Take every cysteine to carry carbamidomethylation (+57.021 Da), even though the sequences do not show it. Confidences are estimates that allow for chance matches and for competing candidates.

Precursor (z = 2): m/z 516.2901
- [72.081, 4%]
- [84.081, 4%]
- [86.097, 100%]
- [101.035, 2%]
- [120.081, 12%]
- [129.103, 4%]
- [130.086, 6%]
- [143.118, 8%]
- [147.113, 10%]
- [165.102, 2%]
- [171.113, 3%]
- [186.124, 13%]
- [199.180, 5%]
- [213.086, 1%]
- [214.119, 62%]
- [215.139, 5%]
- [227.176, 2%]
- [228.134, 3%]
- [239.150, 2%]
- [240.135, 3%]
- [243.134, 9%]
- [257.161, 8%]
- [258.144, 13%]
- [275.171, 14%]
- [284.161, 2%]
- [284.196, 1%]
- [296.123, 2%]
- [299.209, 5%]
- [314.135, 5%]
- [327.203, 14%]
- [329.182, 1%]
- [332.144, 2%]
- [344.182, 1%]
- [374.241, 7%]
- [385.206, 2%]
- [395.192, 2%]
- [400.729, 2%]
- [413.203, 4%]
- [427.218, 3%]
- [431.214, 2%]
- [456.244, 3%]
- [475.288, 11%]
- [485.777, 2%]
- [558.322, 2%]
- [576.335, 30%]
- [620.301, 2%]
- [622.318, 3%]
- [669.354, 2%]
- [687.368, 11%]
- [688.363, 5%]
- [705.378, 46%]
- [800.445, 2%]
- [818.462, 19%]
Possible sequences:
  (+43.01)-GLLETTVQK [0.99]
Mods: carbamylation on the N-terminus
Molecular formula: C44H78N12O16
Calculated monoisotopic mass: 1030.5659 Da
Precursor mass error: -0.2 ppm
Explained intensity: 88%
Protein match: U4/U6.U5 tri-snRNP-associated protein 1 (SART1, O43290)
Protein's organism: Homo sapiens
Neutral mass: 1030.566 Da
Annotation:
72.081  imm V
84.081  imm K-NH3
86.097  imm L/I
101.035  b1
129.103  y1-H2O
130.086  y1-NH3
147.113  y1
186.124  a2
199.180  int LL-CO
214.119  b2
215.139  int LE-CO
227.176  int LL
228.134  int VQ
243.134  int LE
257.161  y2-H2O
258.144  y2-NH3
275.171  y2
299.209  a3
314.135  int ETT-H2O
327.203  b3
329.182  int TVQ
332.144  int ETT
344.182  int LET
374.241  y3
400.729  y7-H2O++
431.214  int ETTV
456.244  b4
475.288  y4
558.322  y5-H2O
576.335  y5
687.368  y6-H2O
705.378  y6
800.445  y7-H2O
818.462  y7

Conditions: The material is from Homo sapiens. The sample: strain: U2OS; treatment: hydroxyurea; time: 2 h; extract: His10-SUMO-2 conjugate purification (denaturing). Peptides were generated by digestion with trypsin. Fragmented by HCD.